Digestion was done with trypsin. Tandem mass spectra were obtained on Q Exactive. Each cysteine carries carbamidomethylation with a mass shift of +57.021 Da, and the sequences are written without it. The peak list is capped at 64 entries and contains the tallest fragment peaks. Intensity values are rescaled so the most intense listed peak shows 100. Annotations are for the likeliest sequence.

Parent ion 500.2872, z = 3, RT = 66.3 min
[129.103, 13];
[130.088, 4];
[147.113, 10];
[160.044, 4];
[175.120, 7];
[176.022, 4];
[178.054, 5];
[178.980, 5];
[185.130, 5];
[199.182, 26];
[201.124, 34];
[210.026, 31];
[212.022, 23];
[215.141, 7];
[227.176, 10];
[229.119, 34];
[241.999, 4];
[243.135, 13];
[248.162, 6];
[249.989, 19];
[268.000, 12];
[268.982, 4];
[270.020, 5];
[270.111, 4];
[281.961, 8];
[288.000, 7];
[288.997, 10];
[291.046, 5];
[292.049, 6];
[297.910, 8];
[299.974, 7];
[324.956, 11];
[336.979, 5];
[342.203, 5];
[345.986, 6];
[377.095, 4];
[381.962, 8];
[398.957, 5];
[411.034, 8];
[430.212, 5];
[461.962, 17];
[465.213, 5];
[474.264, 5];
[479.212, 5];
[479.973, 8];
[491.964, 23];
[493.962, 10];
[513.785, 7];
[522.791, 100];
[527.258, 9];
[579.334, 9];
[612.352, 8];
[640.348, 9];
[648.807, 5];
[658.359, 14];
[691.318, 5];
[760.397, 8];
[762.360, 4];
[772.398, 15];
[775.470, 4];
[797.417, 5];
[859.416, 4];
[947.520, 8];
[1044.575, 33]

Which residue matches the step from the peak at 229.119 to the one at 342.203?
Measured gap 113.084 versus residue mass 113.084: a match to leucine or isoleucine (L/I).

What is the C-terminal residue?
K = lysine.

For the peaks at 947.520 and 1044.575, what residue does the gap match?
The difference is 97.055, which corresponds to proline (P), residue mass 97.053.

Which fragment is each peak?
147.11 -> y1, 248.16 -> y2, 775.47 -> y7, 947.52 -> y9, 474.26 -> y9++, 1044.58 -> y10, 522.79 -> y10++, 579.33 -> y11++, 229.12 -> b2, 342.20 -> b3, 129.10 -> y1-H2O, 130.09 -> y1-NH3, 513.79 -> y10-H2O++, 201.12 -> a2, 270.11 -> internal PGD

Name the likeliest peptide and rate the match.
VEIIPGDGKQTLTK
ID confidence: 0.99